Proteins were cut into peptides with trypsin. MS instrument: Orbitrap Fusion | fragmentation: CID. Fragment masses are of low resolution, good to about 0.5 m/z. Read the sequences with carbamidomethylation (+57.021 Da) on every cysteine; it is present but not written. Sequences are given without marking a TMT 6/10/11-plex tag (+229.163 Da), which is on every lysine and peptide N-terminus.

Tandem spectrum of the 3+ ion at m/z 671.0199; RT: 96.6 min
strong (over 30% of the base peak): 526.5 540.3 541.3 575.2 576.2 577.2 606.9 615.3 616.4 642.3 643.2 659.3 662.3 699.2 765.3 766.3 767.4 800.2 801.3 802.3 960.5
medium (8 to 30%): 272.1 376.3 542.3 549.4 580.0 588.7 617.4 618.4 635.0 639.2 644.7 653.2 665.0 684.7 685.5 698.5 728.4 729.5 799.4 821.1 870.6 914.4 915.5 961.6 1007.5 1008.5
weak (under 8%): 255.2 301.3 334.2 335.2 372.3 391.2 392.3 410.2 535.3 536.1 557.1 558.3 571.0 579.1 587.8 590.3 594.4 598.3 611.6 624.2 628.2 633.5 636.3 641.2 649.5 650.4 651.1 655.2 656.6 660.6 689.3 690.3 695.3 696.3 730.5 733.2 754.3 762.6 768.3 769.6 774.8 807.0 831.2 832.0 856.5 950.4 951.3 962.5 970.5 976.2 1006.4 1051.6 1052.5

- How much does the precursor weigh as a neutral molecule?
  Taking the proton mass 1.00728 off the m/z and then multiplying by 3 gives 2010.038 Da.

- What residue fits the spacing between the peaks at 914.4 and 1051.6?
  The step is 137.2; histidine (H) has residue mass 137.1 and matches it.

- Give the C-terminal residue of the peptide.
  Arginine, symbol R.

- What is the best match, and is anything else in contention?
  ALNDSTEHDALPFVPR - near certain, 99%

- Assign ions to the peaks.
  - y5, 615.3
- b9^2+, 606.9
- b10^2+, 642.3
- b11^2+, 699.2
- y5 isotope, 616.4
- b7, 960.5
- y9^2+, 526.5
- y8, 914.4
- b8^2+, 549.4
- y7 or y14^2+, 799.4
- y6, 728.4
- y12^2+, 684.7
- prec-H2O^3+, 665.0
- b7 isotope, 961.6
- y6 isotope, 729.5
- b13^2+, 821.1
- y2, 272.1
- b14^2+, 870.6
- b6, 831.2
- y9, 1051.6

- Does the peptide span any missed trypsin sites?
  No missed cleavages.

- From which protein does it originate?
  Guanine nucleotide-binding protein (PAPYR_234, A0ABQ8UVT2), residues 47 to 62.

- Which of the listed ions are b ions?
  b6, b7, b8, b9, b10, b11, b13 and b14.